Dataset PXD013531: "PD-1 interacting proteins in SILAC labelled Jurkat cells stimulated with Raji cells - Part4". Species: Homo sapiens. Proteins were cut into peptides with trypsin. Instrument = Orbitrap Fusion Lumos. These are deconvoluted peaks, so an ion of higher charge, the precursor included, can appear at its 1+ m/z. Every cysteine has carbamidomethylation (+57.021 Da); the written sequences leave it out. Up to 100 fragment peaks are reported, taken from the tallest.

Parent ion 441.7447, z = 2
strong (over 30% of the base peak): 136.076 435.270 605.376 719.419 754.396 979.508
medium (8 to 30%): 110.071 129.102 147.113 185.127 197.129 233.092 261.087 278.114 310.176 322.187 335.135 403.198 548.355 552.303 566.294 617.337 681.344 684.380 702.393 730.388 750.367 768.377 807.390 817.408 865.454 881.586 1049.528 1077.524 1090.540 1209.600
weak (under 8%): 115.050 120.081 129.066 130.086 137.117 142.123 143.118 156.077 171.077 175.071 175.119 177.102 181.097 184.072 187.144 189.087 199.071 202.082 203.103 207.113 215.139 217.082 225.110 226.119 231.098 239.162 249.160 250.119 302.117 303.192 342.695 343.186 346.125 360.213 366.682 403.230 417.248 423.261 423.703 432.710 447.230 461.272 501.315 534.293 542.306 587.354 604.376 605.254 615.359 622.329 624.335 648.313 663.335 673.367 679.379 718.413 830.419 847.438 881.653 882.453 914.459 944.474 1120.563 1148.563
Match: YNGLIHR[+10.0083] - 0.99
Theoretical neutral mass: 881.4747 Da; Intensity explained: 38%; Bond coverage: 6 of 6; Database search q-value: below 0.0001; From protein: Large ribosomal subunit protein eL28 (RPL28, P46779); Protein's organism: Homo sapiens; Neutral mass: 881.475 Da
Identified fragments:
imm. Y 136.076
y(5) 605.376
y(6) 719.419
y(3) 435.270
y(1) 185.127
y(6)-NH3 702.393
y(2) 322.187
b(2) 278.114
b(3) 335.135
b(2)-NH3 261.087
imm. H 110.071
y(4) 548.355
y(6)²⁺ 360.213
a(2) 250.119
y(5)²⁺ 303.192